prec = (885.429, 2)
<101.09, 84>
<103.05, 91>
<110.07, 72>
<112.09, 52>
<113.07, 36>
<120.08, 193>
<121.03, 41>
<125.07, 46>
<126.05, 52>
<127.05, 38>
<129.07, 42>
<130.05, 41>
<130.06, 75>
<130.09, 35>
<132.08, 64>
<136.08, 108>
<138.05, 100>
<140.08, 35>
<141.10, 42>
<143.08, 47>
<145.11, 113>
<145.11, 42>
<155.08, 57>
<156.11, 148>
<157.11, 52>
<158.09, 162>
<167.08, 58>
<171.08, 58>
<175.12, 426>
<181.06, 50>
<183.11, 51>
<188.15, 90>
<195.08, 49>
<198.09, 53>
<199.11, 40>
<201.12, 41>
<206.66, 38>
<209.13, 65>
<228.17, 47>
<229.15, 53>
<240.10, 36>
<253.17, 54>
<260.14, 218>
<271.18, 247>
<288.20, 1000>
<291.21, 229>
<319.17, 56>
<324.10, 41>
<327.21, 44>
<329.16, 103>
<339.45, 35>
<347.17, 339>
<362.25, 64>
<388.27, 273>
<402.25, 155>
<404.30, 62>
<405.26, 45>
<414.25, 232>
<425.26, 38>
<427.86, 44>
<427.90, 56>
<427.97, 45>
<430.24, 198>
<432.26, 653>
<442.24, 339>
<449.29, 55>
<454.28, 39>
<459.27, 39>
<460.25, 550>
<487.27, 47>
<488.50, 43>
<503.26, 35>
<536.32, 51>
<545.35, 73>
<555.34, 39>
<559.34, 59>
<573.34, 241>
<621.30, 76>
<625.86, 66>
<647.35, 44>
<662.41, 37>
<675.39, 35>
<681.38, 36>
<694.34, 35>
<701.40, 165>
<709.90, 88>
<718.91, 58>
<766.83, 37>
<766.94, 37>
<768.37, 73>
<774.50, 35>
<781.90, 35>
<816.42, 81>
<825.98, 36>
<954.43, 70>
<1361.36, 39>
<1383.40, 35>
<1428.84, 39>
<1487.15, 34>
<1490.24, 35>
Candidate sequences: {"(itraq4)-DSLLQDGEFSMDLR": "very strong"}
Share of listed intensity explained: 53%
Bond coverage: 10 of 13
Protein: Profilin-1 (PFN1, P07737)
Order not shown by the fragments: G7-E8, S10-D12
Labelled peaks:
* 112.09 = R-NH3 immonium
* 120.08 = F immonium
* 145.11 = whole tag
* 157.11 = y(1)-H2O
* 158.09 = y(1)-NH3
* 175.12 = y(1)
* 183.11 = internal SL-H2O
* 201.12 = internal SL
* 260.14 = b(1)
* 271.18 = y(2)-NH3
* 288.20 = y(2)
* 319.17 = a(2)
* 329.16 = b(2)-H2O
* 347.17 = b(2)
* 432.26 = a(3)
* 442.24 = b(3)-H2O
* 460.25 = b(3)
* 545.35 = a(4)
* 573.34 = b(4)
* 621.30 = y(5)
* 701.40 = b(5)
* 768.37 = y(6)
* 816.42 = b(6)
* 954.43 = y(8)

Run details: The sample derives from Homo sapiens. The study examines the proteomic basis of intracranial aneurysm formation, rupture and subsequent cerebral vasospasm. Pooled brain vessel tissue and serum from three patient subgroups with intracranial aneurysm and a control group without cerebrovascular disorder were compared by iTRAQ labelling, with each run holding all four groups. Sample details: material: brain vessel tissue; groups in itraq mix: control and three intracranial aneurysm subgroups (pooled). The sample was digested using trypsin. Spectra were acquired by HCD fragmentation; the instrument was LTQ Orbitrap.